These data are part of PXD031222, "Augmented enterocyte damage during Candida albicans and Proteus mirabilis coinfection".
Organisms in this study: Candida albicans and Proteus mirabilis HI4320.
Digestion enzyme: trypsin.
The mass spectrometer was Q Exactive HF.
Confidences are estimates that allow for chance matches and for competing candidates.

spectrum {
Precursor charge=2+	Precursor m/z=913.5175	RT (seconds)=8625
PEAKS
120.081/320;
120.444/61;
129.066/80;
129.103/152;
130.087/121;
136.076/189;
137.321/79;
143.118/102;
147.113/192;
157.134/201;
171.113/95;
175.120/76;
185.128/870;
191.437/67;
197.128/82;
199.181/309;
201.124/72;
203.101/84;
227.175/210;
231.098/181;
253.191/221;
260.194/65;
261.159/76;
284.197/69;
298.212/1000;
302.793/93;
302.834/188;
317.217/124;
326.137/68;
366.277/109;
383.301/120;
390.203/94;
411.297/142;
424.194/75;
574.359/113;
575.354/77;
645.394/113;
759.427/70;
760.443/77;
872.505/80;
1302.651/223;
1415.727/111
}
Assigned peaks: y1+ +K at 147.113, y3+ +AV at 317.217, y6+ +GTV at 574.359, y7+ +A at 645.394, y8+ +N at 759.427, y9+ +I at 872.505, y13+ at 1302.651, y14+ +L at 1415.727, b2+ +IA at 185.128, b3+ +L at 298.212, b4+ +I at 411.297, y1-H2O+ at 129.103, y1-NH3+ at 130.087, a2+ at 157.134, a4+ at 383.301, int AG at 129.066, int LG-CO at 143.118, int LG at 171.113, int LI-CO at 199.181, int TV at 201.124, int LI at 227.175, int ILG at 284.197
Likeliest peptide: IALILGEDEINAGTVAVK
Conf.: very strong, 99%
Also possible: none found
Elemental formula: C81H140N20O27
Theoretical neutral mass: 1825.0197 Da
Error: +0.4 ppm
Explained intensity: 67%
Bond coverage: 10 of 17
Source protein: Histidine--tRNA ligase (hisS, B4EZT2)
Position in protein: 386-403
Observed mass: 1825.020 Da
Stretches of unproven order: I1-A2, G6-E9, G13-V15, A16-V17